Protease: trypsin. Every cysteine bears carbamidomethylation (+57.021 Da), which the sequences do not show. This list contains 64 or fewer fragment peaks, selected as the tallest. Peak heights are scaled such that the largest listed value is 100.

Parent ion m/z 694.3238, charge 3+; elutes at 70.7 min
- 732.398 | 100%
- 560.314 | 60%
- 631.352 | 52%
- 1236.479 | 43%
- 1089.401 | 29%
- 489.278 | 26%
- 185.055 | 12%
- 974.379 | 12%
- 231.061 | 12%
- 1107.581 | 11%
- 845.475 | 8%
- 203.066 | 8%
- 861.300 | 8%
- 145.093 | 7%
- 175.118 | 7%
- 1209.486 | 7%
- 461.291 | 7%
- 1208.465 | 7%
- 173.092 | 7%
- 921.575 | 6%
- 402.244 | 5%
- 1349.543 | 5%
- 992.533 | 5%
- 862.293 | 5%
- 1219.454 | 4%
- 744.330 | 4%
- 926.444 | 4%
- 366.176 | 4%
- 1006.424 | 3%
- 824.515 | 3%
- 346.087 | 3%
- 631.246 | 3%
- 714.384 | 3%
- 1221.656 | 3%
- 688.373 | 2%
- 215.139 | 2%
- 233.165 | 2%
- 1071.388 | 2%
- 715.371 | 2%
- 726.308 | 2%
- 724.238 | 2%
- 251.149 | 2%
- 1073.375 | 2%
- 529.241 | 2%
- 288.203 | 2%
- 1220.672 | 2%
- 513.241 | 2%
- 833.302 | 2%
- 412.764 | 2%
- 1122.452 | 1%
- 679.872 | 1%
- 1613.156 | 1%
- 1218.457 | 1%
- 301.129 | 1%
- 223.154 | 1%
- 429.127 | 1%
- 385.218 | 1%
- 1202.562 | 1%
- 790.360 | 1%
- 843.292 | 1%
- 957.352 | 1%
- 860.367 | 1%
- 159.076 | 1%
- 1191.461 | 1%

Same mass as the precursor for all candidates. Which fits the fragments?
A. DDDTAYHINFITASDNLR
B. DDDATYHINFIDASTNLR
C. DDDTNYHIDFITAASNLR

C; DDDTNYHIDFITAASNLR. Match counts for b and y ions: 5 for A, 5 for B and 19 for C.

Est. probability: 99%
Identified fragments:
mz,ion
159.076,internal AS
173.092,internal TA
175.118,y1
203.066,a2
215.139,internal IT
223.154,internal HI-28
231.061,b2
251.149,internal HI
288.203,y2
301.129,internal YH
346.087,b3
366.176,internal HID
385.218,y3-17
402.244,y3
429.127,b4-18
489.278,y4
513.241,internal HIDF
529.241,internal YHID
560.314,y5
631.352,y6
714.384,y7-18
715.371,y7-17
724.238,b6
732.398,y7
833.302,a7
843.292,b7-18
845.475,y8
861.300,b7
957.352,b8-17
974.379,b8
992.533,y9
1071.388,b9-18
1089.401,b9
1107.581,y10
1218.457,b10-18
1219.454,b10-17
1220.672,y11
1236.479,b10
1349.543,b11